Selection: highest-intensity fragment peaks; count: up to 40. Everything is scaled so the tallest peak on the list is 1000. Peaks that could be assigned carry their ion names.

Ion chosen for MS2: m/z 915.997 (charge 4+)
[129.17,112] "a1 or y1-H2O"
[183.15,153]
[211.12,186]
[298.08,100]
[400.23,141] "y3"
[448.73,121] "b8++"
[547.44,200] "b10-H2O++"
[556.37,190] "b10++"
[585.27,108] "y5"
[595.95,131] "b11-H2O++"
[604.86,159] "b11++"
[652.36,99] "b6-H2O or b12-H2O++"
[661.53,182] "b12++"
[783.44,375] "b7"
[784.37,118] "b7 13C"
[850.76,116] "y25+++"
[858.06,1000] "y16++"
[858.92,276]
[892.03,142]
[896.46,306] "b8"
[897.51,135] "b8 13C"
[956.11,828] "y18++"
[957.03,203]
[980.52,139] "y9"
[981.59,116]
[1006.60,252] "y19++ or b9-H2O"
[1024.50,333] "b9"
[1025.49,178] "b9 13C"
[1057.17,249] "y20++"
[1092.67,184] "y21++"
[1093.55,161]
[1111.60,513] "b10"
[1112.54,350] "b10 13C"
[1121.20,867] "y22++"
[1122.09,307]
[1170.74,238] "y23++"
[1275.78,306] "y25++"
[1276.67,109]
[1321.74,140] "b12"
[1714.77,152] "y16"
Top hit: RQANISLLQSPLVGATTPVPGQSMFSPANIGQPRK
Conf.: 90%
Not ruled out: none in contention
Monoisotopic mass: 3659.9570 Da; Matched intensity: 82%; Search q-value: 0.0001; Protein match: Nucleoporin NUP35 (Nup35, Q8R4R6); Measured neutral mass: 3659.959 Da; Order not fixed by the main ion series: R1-L7, P18-V19, P20-S26, P27-I30, G31-Q32, P33-K35

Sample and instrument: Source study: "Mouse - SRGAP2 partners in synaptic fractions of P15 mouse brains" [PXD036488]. Sampled organism(s): Mus musculus. The sample: strain: Swiss; material: brain synaptic membrane fraction; time: postnatal day 15; extract: co-immunoprecipitation, on-bead tryptic digest. Proteins were proteolysed with trypsin. For these measurements the instrument was Orbitrap Fusion and fragmentation was done by HCD. The fragment scans are low resolution (about ±0.5 m/z).